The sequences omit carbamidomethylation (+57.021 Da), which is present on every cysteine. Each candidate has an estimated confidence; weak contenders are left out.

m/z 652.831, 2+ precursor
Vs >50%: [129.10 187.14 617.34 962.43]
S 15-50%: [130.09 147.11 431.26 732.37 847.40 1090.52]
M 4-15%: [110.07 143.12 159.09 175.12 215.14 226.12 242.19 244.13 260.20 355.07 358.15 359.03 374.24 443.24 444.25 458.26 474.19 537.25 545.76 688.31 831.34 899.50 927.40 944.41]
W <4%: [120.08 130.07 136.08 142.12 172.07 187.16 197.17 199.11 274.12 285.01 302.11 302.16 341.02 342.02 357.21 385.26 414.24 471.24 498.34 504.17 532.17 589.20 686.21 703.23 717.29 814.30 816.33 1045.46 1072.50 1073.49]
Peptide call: TLKDDDWGNIK
Chance of being right: 99%
Modifications: none
Molecular formula: C57H89N15O20
Calculated mass: 1303.6408 Da
Explained intensity: 81%
Bonds covered: 9 of 10
Protein match: Ubiquitin carboxyl-terminal hydrolase 14 (USP14, P54578)
Location: 52-62
Organism: Homo sapiens
Neutral mass: 1303.647 Da
Residues the ladder does not order: T1-L2
Ions assigned:
- y1-H2O, 129.10
- y1-NH3, 130.09
- y1, 147.11
- Imm-W, 159.09
- GN internal, 172.07
- a2, 187.14
- b2, 215.14
- y2-H2O, 242.19
- KD internal, 244.13
- y2, 260.20
- DW-CO internal, 274.12
- DW internal, 302.11
- y3-NH3, 357.21
- WGN internal, 358.15
- y3, 374.24
- y4-NH3, 414.24
- y4, 431.26
- b4, 458.26
- WGNI internal, 471.24
- KDDD internal, 474.19
- DDDW internal, 532.17
- y9-NH3^2, 537.25
- y9^2, 545.76
- y5, 617.34
- b6, 688.31
- y6, 732.37
- y7, 847.40
- y8-H2O, 944.41
- y8, 962.43
- b9, 1045.46
- y9-H2O, 1072.50
- y9-NH3, 1073.49
- y9, 1090.52

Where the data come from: Taxon: Homo sapiens. How were the ions fragmented? By HCD.